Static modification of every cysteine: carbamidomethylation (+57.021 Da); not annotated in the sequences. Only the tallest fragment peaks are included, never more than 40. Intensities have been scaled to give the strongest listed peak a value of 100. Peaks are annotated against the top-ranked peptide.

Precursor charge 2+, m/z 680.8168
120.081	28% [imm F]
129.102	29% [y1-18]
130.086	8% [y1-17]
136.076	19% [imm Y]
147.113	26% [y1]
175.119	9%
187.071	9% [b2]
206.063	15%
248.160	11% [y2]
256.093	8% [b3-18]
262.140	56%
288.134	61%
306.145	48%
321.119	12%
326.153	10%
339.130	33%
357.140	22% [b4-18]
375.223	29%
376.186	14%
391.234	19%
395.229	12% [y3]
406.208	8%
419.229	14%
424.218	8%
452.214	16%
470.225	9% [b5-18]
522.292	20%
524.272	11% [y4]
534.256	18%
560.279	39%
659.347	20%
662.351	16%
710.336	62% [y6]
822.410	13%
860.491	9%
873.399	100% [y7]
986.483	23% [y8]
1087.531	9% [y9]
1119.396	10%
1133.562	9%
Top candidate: EGSTLYGEEFTK
Assignment confidence: 99%
Mass error: -0.3 ppm | Cleavages seen: 9 of 11 | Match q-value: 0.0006 | Observed mass: 1359.619 Da | Residues the ladder does not order: E1-G2, G7-E8

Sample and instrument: The sample under study is from Nicotiana benthamiana. Conditions of this sample: material: leaf; extract: streptavidin-enriched biotinylated proteins; treatment: biotin labelling; method: Q Exactive HF, top7; pooled peak list. Enzyme used for proteolysis: trypsin. Note that fragments of known charge are reported as if singly charged.